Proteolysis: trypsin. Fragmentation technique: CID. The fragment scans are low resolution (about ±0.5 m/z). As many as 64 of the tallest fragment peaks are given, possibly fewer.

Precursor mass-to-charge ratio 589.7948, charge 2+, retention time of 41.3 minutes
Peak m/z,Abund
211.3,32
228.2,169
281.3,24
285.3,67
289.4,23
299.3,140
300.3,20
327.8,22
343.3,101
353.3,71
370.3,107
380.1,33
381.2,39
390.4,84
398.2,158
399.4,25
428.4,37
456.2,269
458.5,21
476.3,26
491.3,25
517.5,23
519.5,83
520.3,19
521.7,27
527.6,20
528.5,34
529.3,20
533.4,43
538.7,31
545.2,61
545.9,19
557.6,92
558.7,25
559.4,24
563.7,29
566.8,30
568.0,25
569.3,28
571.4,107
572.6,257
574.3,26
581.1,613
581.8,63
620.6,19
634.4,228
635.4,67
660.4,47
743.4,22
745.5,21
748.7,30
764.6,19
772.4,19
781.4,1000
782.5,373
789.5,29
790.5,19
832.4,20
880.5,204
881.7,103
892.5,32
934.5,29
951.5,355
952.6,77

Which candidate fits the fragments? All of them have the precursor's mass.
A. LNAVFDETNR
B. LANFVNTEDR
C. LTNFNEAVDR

Choice A, LNAVFDETNR.

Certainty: high, 99%
Identified fragments: 211.3 = b2-17, 228.2 = b2, 281.3 = b3-18, 289.4 = y2, 299.3 = b3, 370.3 = a4, 390.4 = y3, 398.2 = b4, 399.4 = b4 iso1, 476.3 = y8(2+), 519.5 = y4, 520.3 = y4 iso1, 533.4 = y9(2+), 581.1 = parent-18(2+), 634.4 = y5, 635.4 = y5 iso1, 660.4 = b6, 772.4 = b7-17, 781.4 = y6, 782.5 = y6 iso1, 789.5 = b7, 790.5 = b7 iso1, 880.5 = y7, 881.7 = y7 iso1, 934.5 = y8-17, 951.5 = y8, 952.6 = y8 iso1